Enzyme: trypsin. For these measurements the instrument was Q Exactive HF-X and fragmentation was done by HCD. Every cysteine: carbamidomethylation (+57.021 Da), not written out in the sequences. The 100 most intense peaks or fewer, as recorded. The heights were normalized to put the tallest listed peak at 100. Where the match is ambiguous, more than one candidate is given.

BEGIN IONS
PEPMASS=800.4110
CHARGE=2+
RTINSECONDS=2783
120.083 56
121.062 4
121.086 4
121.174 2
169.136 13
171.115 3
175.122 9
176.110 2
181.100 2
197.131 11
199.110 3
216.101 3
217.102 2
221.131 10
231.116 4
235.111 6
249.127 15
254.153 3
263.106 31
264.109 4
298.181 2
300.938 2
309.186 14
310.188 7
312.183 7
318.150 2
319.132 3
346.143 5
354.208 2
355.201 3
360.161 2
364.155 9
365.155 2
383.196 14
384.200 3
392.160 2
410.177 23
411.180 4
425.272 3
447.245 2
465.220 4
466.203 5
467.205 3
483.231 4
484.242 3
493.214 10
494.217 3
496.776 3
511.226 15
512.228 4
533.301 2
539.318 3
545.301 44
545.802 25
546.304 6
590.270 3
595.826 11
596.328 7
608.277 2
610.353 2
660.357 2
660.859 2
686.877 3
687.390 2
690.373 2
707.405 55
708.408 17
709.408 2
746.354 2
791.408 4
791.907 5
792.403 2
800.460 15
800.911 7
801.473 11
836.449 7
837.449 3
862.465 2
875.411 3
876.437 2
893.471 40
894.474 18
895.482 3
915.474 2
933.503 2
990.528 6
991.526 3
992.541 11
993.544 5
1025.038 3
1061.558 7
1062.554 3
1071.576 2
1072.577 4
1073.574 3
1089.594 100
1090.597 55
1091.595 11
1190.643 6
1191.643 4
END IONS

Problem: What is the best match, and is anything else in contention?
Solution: FDFTPVGEPANLHR
Conf.: 0.99

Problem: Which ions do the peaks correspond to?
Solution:
imm F	120.08
imm F isotope	121.09
internal-PV-CO	169.14
internal-TP-CO	171.12
y1	175.12
internal-TP-H2O	181.10
internal-PV	197.13
internal-TP	199.11
internal-FT-CO	221.13
internal-FT-H2O	231.12
a2	235.11
internal-FT	249.13
internal-PVG	254.15
b2	263.11
b2 isotope	264.11
internal-TPV	298.18
y2	312.18
internal-DFT-H2O	346.14
internal-TPVG	355.20
internal-DFT	364.16
internal-PVGE	383.20
internal-PVGE isotope	384.20
b3	410.18
b3 isotope	411.18
y3	425.27
a4	483.23
b4-H2O	493.21
b4-H2O isotope	494.22
y9^2+	496.78
b4	511.23
b4 isotope	512.23
y10^2+	545.30
y10^2+ isotope	545.80
y10^2+ 2nd isotope	546.30
b5-H2O	590.27
y11^2+	595.83
y11^2+ isotope	596.33
b5	608.28
y5	610.35
y12-H2O^2+	660.36
y12-H2O^2+ isotope	660.86
y6-NH3	690.37
y6	707.41
y6 isotope	708.41
y6 2nd isotope	709.41
b7-H2O	746.35
precursor-H2O^2+	791.41
precursor-H2O^2+ isotope	791.91
precursor-H2O^2+ 2nd isotope	792.40
y7	836.45
y7 isotope	837.45
b8-H2O	875.41
y8-NH3	876.44
y8	893.47
y8 isotope	894.47
y8 2nd isotope	895.48
y9	992.54
y9 isotope	993.54
y10-H2O	1071.58
y10-NH3	1072.58
y10-NH3 isotope	1073.57
y10	1089.59
y10 isotope	1090.60
y10 2nd isotope	1091.60
y11	1190.64
y11 isotope	1191.64
Likely also present: VGAPTIAGATVEGTVEK/2 at m/z 800.44, with y5 533.30, y8 862.47, y9 933.50, y10 990.53, y11 1061.56